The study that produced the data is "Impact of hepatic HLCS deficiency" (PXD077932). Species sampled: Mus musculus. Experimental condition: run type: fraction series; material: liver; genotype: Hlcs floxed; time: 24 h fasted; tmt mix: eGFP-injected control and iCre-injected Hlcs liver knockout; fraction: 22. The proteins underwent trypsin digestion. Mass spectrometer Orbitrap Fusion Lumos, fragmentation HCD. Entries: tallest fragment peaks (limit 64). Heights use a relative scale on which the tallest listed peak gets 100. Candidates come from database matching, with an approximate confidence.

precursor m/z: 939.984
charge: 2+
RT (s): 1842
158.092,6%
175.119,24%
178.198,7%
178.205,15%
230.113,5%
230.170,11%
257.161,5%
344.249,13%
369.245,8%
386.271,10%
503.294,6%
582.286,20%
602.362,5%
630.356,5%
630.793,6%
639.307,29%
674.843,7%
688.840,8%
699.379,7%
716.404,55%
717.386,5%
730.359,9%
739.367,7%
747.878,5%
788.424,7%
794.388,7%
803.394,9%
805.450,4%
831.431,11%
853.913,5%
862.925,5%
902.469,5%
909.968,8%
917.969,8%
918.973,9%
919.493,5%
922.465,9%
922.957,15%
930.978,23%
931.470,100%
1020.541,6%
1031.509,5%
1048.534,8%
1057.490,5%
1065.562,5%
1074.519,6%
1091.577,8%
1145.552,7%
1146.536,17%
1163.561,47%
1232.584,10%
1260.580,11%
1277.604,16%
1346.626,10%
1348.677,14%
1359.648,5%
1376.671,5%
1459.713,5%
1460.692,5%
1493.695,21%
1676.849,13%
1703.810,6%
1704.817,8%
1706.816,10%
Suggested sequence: [TMT6plex]-RFNSANEDNVTQVR [99%]
Mods: a TMT 6/10/11-plex tag on the N-terminus; Formula: C75[13C]4H128N25[15N]O27; Matched intensity: 78%; Bonds covered: 13 of 13; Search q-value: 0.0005; From protein: Catalase (Cat, P24270); Protein positions: 431-444; Measured neutral mass: 1877.953 Da
Fragment annotation: y1-NH3 (158.09), y1 (175.12), TQ internal (230.11), whole tag (230.17), y2-NH3 (257.16), b1 (386.27), y4 (503.29), b8++ (582.29), y5 (602.36), b3-NH3 (630.36), b9-NH3++ (630.79), b9++ (639.31), b10++ (688.84), y6-NH3 (699.38), y6 (716.40), b4-NH3 (717.39), b11-H2O++ (730.36), b11++ (739.37), b5-NH3 (788.42), b12-H2O++ (794.39), b12++ (803.39), b5 (805.45), y7 (831.43), b6-NH3 (902.47), b6 (919.49), precursor-H2O++ (930.98), precursor-NH3++ (931.47), a7 (1020.54), b7-NH3 (1031.51), b7 (1048.53), y9-NH3 (1057.49), y9 (1074.52), y10 (1145.55), b8-NH3 (1146.54), b8 (1163.56), y11 (1232.58), b9-NH3 (1260.58), b9 (1277.60), y12 (1346.63), a10 (1348.68), b10-NH3 (1359.65), b10 (1376.67), b11-H2O (1459.71), b11-NH3 (1460.69), y13 (1493.70)